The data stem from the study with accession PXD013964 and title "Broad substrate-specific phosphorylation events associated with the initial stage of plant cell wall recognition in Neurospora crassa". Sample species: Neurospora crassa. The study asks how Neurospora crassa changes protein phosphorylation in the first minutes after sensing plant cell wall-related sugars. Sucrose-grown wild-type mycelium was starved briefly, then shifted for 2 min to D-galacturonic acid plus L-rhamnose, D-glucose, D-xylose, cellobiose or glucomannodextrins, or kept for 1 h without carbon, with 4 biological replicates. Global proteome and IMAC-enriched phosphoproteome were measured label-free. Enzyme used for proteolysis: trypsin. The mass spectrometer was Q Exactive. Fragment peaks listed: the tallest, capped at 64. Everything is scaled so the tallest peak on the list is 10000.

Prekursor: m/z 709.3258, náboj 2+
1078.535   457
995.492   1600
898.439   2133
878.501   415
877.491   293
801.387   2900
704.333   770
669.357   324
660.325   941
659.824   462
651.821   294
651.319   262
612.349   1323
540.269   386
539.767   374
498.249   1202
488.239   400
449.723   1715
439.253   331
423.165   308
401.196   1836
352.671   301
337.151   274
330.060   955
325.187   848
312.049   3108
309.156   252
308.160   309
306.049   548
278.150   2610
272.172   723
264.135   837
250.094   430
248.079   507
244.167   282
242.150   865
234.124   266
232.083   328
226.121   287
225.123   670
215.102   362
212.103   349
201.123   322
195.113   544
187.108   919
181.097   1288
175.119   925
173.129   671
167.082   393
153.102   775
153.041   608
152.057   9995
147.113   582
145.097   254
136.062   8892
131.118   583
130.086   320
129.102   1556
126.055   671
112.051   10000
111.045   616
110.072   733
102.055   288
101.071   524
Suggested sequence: LQT[+79.9663]PPPPSSGNSR
ID confidence: 99%
Next best: none
Mods: phosphorylation on T3; Monoisotopic mass: 1416.6399 Da; Precursor error: -2.0 ppm; Cleavages seen: 6 of 12; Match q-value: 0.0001; Protein match: Cell cycle regulatory protein (NCU01269, Q7S7C3); Order taken from the database: L1-Q2, P7-S12
Fragment ions: 175.119 [y1]; 704.333 [y7]; 352.671 [y7(2+)]; 801.387 [y8]; 401.196 [y8(2+)]; 898.439 [y9]; 449.723 [y9(2+)]; 995.492 [y10]; 498.249 [y10(2+)]; 242.150 [b2]; 423.165 [b3]; 1078.535 [y11-H3PO4]; 539.767 [y11-H3PO4(2+)]; 225.123 [b2-NH3]; 325.187 [b3-H3PO4]; 101.071 [immonium Q]; 540.269 [y11-H3PO4(2+)+i]